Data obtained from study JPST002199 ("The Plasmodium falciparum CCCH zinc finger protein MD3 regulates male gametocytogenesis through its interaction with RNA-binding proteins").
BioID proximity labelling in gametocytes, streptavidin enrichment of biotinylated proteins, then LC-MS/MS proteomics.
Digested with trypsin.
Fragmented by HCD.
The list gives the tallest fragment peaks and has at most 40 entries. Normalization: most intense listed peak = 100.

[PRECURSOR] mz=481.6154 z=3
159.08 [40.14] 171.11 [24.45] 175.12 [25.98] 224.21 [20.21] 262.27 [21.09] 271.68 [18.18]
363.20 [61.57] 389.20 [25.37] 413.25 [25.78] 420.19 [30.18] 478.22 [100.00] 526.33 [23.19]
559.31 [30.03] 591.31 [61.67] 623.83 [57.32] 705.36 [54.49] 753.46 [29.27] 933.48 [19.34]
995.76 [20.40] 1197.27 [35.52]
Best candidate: NKIIGLGGVLDTSR
Chance of being right: 90%
Monoisotopic mass: 1441.8253 Da; Precursor error: -0.6 ppm; Bonds covered: 6 of 13; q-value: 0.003; Measured neutral mass: 1441.824 Da; Order taken from the database: N1-G5, L6-G8, T12-S13
Annotated peaks:
| m/z | ion |
|---|---|
| 171.11 | int(IG) |
| 175.12 | y1 |
| 363.20 | y3 |
| 478.22 | y4 |
| 526.33 | b5 |
| 591.31 | y5 |
| 753.46 | b8 |